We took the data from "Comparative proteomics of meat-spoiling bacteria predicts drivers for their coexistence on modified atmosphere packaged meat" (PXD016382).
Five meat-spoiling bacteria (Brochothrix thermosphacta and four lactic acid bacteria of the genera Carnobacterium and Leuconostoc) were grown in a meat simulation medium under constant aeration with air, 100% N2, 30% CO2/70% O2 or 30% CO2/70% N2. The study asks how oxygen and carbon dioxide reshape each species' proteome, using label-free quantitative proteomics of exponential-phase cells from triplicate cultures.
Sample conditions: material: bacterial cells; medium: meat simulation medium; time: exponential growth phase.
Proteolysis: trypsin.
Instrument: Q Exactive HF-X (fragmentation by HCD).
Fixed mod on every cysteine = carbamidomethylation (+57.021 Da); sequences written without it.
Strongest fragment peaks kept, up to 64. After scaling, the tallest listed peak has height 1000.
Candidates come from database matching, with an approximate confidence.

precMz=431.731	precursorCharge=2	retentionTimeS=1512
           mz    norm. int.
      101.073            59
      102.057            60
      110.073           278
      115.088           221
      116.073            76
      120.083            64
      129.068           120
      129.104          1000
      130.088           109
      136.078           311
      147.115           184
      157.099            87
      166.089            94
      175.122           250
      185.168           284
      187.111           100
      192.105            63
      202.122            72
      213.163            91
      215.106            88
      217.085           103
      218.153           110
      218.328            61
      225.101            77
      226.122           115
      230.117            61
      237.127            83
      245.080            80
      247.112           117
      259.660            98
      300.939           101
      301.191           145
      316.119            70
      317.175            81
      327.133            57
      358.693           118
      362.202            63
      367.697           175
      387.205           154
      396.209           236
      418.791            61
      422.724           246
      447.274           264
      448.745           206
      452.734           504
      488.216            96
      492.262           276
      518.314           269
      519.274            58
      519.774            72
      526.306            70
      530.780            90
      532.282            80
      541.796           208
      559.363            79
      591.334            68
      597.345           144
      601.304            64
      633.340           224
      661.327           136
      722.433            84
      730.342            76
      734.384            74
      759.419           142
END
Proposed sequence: AGTDAGSKR
Confidence in the match: very strong, 99%
Mods: none | Bond coverage: 6 of 8 | Organism: Brochothrix thermosphacta | Residues the ladder does not order: G6-K8
Fragment assignments: 101.073 a2, 129.068 b2, 175.122 y1, 202.122 a3, 230.117 b3, 259.660 y5++, 317.175 y6++, 327.133 b4-H2O, 358.693 y7-H2O++, 367.697 y7++, 387.205 y8-H2O++, 396.209 y8++, 422.724 p-H2O++, 447.274 y4, 518.314 y5, 633.340 y6, 734.384 y7